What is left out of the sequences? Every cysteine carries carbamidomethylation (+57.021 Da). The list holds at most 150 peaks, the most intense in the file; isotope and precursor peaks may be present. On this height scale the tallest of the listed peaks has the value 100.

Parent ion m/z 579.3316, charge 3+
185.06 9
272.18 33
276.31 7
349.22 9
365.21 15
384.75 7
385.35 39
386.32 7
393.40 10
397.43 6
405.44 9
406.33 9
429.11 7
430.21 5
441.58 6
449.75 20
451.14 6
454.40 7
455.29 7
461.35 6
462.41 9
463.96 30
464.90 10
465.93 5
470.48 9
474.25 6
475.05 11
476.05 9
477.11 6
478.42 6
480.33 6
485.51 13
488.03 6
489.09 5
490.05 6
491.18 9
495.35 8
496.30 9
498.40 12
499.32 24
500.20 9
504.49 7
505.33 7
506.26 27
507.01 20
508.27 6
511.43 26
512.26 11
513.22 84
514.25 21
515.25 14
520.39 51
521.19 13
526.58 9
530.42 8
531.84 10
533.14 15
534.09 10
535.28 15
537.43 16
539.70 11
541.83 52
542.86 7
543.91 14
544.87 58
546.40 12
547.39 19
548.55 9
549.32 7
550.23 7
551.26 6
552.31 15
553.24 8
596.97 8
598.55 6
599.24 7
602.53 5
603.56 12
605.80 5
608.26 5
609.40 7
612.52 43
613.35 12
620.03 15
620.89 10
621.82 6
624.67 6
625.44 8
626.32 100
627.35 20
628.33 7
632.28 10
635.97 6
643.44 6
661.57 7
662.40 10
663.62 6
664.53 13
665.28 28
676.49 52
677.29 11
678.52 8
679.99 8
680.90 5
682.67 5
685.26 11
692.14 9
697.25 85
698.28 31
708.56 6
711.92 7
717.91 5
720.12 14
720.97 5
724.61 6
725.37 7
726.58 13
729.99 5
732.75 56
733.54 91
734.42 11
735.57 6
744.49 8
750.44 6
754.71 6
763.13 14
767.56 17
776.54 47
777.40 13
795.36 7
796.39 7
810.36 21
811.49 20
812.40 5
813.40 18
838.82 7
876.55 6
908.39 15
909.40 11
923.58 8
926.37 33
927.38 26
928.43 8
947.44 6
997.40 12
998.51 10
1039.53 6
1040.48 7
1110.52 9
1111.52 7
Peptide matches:
1) EVGHNIYILALQLSR[Label:13C(6)15N(4)] (0.99)
Formula: C72[13C]6H128N18[15N]4O22
Theoretical neutral mass: 1734.9656 Da
Matched intensity: 38%
Bonds covered: 9 of 14
Source protein: Inositol 1,4,5-trisphosphate-gated calcium channel ITPR3 (ITPR3, Q14573)
Protein's organism: Homo sapiens
Observed mass: 1734.973 Da
Order not shown by the fragments: E1-I6
Peak labels:
y1 185.06
y2 272.18
y3 385.35
y3 M+1 386.32
y8++ 462.41
b8++ 463.96
y4 513.22
y4 M+1 514.25
b9++ 520.39
y9++ 543.91
b11++ 612.52
y5 626.32
y5 M+1 627.35
b6-H2O 632.28
b12++ 676.49
y6 697.25
y6 M+1 698.28
b13++ 732.75
b14++ 776.54
y7 810.36
b7 813.40
y8 923.58
b8 926.37
b9 1039.53
b10 1110.52
b10 M+1 1111.52

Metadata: Species of origin: Homo sapiens. The sample: strain: RPE-1; material: cell lysate; extract: GFP nanotrap immunoprecipitation; silac channels: GFP (light), GFP-SNX3 (medium), GFP-SNX12 (heavy). Digestion protease: trypsin. Spectra were recorded on LTQ Orbitrap Velos using CID fragmentation. Fragments were measured at unit resolution, so match them within 0.5 m/z.